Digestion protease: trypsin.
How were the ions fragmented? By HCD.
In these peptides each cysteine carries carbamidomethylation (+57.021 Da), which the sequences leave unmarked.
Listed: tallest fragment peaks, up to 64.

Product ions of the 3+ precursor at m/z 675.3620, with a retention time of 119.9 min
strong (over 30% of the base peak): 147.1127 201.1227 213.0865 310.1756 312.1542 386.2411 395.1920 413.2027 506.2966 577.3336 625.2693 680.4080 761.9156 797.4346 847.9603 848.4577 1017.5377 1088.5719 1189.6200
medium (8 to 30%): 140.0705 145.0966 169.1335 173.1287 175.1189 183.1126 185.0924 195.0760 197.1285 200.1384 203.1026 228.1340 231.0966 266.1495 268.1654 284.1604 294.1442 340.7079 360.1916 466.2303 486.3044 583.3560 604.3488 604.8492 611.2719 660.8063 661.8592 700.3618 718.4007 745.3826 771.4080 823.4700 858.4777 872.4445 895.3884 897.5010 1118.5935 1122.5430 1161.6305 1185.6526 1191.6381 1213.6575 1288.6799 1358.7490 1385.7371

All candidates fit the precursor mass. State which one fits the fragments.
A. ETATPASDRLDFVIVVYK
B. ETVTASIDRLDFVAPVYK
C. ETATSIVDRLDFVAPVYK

Pick B, ETVTASIDRLDFVAPVYK. Match counts for b and y ions: 4 for A, 13 for B and 9 for C.

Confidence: confident
Identified fragments:
- y1, 147.1127
- int PV-CO, 169.1335
- int TV-CO, 173.1287
- int TV-H2O, 183.1126
- int PV, 197.1285
- int TV, 201.1227
- a2, 203.1026
- b2-H2O, 213.0865
- b2, 231.0966
- int VAP, 268.1654
- y2, 310.1756
- b3-H2O, 312.1542
- int PVY, 360.1916
- b4-H2O, 413.2027
- y4, 506.2966
- y5, 577.3336
- y10 2+, 604.3488
- y10 2+ isotope, 604.8492
- y11 2+, 661.8592
- y12 2+, 718.4007
- y13 2+, 761.9156
- y14 2+, 797.4346
- y7, 823.4700
- y15 2+, 847.9603
- y15 2+ isotope, 848.4577
- y16 2+, 897.5010